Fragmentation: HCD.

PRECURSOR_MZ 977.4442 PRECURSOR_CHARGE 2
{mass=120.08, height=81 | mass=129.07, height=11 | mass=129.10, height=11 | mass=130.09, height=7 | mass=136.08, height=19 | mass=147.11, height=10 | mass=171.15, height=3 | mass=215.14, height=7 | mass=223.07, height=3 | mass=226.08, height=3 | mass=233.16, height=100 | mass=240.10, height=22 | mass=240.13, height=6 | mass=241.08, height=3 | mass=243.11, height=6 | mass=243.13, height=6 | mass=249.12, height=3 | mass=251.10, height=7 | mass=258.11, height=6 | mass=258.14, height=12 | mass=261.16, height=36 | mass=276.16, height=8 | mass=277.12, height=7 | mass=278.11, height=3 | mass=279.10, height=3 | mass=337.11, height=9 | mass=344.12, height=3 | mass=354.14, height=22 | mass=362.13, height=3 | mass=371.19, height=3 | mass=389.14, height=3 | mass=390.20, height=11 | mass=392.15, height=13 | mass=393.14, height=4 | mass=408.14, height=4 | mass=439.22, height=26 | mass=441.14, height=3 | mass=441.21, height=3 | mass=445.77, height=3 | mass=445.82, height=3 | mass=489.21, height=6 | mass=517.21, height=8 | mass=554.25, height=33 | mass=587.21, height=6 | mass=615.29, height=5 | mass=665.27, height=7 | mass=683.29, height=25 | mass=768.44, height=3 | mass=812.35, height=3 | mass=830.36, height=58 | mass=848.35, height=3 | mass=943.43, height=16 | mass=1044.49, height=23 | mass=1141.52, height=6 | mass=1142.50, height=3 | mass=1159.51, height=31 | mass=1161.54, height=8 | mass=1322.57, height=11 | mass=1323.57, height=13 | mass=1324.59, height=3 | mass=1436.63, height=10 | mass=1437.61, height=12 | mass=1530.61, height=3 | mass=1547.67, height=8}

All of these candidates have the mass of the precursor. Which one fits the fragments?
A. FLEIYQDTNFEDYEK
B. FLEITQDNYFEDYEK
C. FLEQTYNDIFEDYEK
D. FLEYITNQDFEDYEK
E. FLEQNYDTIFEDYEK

Answer: E, FLEQNYDTIFEDYEK. The matched b and y ions number 8 for A, 8 for B, 10 for C, 8 for D and 13 for E.

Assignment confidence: high
Marked peaks: 120.08 [imm F] | 129.10 [y(1)-H2O] | 130.09 [y(1)-NH3] | 136.08 [imm Y] | 147.11 [y(1)] | 215.14 [internal TI] | 233.16 [a(2)] | 240.10 [internal EQ-H2O] | 243.11 [internal QN] | 243.13 [internal LE] | 249.12 [internal FE-CO] | 251.10 [internal YD-CO] | 258.11 [internal EQ] | 258.14 [y(2)-H2O] | 261.16 [b(2)] | 276.16 [y(2)] | 277.12 [internal FE] | 278.11 [internal NY] | 279.10 [internal YD] | 371.19 [internal LEQ] | 390.20 [b(3)] | 392.15 [internal FED] | 408.14 [internal EDY] | 439.22 [y(3)] | 554.25 [y(4)] | 665.27 [y(5)-H2O] | 683.29 [y(5)] | 812.35 [y(6)-H2O] | 830.36 [y(6)] | 943.43 [y(7)] | 1044.49 [y(8)] | 1141.52 [y(9)-H2O] | 1142.50 [y(9)-NH3] | 1159.51 [y(9)] | 1322.57 [y(10)] | 1323.57 [y(10) 13C] | 1436.63 [y(11)] | 1547.67 [y(12)-NH3]